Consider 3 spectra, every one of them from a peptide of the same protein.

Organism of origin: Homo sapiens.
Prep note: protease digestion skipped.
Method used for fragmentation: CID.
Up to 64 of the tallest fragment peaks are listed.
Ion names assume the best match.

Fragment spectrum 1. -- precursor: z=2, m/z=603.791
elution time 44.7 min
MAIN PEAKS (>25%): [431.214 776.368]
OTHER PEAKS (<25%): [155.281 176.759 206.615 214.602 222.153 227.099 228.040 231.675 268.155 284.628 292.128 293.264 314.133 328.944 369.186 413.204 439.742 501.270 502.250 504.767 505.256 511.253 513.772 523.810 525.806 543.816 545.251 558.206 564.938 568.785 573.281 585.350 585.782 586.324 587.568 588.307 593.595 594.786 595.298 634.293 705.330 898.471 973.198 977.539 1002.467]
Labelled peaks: 776.368 (b8) | 431.214 (y4) | 545.251 (b11^2) | 594.786 (parent-18^2) | 705.330 (b7) | 502.250 (y5) | 634.293 (b6) | 505.256 (b5) | 1002.467 (b10) | 314.133 (internal PES) | 413.204 (y4-18) | 573.281 (y6)
Top hit: HQAPAEAAPESV (prob. 99%)

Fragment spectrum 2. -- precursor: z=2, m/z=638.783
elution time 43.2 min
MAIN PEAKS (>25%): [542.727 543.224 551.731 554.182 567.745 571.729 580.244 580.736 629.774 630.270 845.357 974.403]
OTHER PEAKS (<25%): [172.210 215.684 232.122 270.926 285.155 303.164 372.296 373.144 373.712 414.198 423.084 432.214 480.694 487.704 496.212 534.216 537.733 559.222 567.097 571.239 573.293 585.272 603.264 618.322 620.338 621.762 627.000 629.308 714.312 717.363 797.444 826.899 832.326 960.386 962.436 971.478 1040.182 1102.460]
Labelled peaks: 551.731 (b10^2) | 974.403 (b9) | 630.270 (parent-17^2) | 580.244 (b11^2) | 845.357 (b8) | 629.774 (parent-18^2) | 567.745 (y10^2) | 543.224 (b10-17^2) | 542.727 (b10-18^2) | 571.729 (b11-17^2) | 487.704 (b9^2) | 285.155 (y3-18) | 571.239 (b11-18^2) | 1102.460 (b10) | 714.312 (b7) | 414.198 (y4-18) | 303.164 (y3) | 585.272 (b6) | 432.214 (y4) | 962.436 (y8) | 603.264 (y11^2)
Top hit: AAGDNREMEQGV (prob. 99%)

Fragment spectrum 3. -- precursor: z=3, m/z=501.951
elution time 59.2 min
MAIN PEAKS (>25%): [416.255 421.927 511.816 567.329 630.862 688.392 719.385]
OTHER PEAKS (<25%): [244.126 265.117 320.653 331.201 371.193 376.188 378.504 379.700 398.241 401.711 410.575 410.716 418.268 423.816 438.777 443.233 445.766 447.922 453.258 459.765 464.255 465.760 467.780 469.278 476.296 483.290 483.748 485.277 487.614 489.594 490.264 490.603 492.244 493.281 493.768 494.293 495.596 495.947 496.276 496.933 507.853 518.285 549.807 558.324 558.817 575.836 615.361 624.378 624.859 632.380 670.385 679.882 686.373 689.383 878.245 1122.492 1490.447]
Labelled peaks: 630.862 (b11^2) | 567.329 (y10-17^2) | 421.927 (y11^3) | 688.392 (y12-17^2) | 511.816 (y9^2) | 575.836 (y10^2) | 496.276 (parent-17^3) | 244.126 (y2) | 518.285 (b9^2) | 467.780 (y8-17^2) | 632.380 (y11^2) | 398.241 (y7^2) | 469.278 (y4) | 476.296 (y8^2) | 371.193 (internal ELQ) | 670.385 (b12-18^2) | 495.947 (parent-18^3)
Top hit: [-17.0265]-QELQARLGRPKPQ (prob. 99%)

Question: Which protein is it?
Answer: Apolipoprotein B receptor (APOBR, Q0VD83).

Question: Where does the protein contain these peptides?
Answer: AAGDNREMEQGV (217-228), HQAPAEAAPESV (952-963), QELQARLGRPKPQ (1085-1097).

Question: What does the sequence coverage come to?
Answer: In residues: 37 of 1097, or 3%.